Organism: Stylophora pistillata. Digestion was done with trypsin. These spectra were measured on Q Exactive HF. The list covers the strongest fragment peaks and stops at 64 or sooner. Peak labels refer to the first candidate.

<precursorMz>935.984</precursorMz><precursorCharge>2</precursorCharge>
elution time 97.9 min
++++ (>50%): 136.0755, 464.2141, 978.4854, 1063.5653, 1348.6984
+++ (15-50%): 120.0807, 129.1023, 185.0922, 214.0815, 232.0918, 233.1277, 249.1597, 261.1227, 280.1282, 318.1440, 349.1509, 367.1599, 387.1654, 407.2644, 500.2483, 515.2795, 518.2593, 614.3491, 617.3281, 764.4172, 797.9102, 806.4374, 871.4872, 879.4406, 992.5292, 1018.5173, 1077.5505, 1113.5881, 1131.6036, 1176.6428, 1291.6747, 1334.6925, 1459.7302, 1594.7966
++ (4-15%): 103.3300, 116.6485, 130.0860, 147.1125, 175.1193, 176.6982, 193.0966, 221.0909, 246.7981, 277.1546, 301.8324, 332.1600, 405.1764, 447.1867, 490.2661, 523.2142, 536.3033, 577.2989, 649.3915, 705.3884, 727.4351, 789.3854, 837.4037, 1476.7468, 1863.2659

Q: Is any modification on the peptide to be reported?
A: No, nothing to report.

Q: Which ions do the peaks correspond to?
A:
280.1282: y2 +FN
367.1599: y3 +S
464.2141: y4 +P
577.2989: y5 +L
705.3884: y6 +K
806.4374: y7 +T
978.4854: y9 +GD
1077.5505: y10 +V
1334.6925: y13 +GSL
1594.7966: y15 +PY
797.9102: y15^2+
879.4406: y16^2+ +Y
277.1546: b2 +LY
349.1509: y3-H2O
447.1867: y4-NH3
789.3854: y15-NH3^2+
249.1597: a2
318.1440: int PYG
332.1600: int PSF
405.1764: int PYGS
518.2593: int PYGSL
617.3281: int PYGSLV
120.0807: immonium F
136.0755: immonium Y

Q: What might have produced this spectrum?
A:
1. LYPYGSLVGDTKLPSFN (prob. 99%)

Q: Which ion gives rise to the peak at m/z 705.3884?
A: At m/z 705.3884 the ion is y6, which denotes the last 6 residues (KLPSFN), charge 1+.

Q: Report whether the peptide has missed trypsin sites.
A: 1: after K12.

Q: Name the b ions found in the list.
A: b2.

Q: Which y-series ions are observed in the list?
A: y2, y3, y4, y5, y6, y7, y9, y10, y13, y15 and y16.